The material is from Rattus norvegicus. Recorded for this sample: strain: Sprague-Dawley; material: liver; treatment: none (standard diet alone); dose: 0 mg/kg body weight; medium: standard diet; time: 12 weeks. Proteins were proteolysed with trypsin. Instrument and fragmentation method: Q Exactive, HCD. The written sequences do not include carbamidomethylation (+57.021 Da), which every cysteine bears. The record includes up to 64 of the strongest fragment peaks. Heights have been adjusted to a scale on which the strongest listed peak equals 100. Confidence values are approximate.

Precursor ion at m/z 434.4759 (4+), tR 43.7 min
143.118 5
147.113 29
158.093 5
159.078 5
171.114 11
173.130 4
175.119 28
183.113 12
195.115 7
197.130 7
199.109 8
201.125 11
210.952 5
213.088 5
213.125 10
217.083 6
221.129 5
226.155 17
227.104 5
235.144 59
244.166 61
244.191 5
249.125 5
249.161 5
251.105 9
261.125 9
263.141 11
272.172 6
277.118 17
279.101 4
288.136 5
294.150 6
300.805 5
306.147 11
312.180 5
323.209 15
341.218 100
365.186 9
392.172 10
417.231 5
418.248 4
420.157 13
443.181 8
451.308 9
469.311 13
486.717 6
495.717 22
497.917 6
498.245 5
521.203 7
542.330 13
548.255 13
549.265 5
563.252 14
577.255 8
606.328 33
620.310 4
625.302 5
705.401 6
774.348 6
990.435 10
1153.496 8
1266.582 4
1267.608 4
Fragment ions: y(1) = 147.11; y(3)++ = 171.11; internal PP = 195.12; internal PE-CO = 199.11; internal TD = 217.08; y(2)-H2O = 226.16; internal PE = 227.10; y(2) = 244.17; y(6)+++ = 249.16; y(3)-H2O = 323.21; y(3) = 341.22; b(4) = 420.16; y(4) = 469.31; b(9)-H2O++ = 486.72; b(9)++ = 495.72; b(13)+++ = 497.92; b(5) = 548.26; b(10)++ = 577.26; b(7) = 774.35; b(9) = 990.44; b(10) = 1153.50; b(11) = 1266.58
Likeliest peptide: (pyro)-EGNHKPETDYLKPPK
P(correct): 70%
Other contenders: something unlisted - 30%
Neutral mass: 1733.874 Da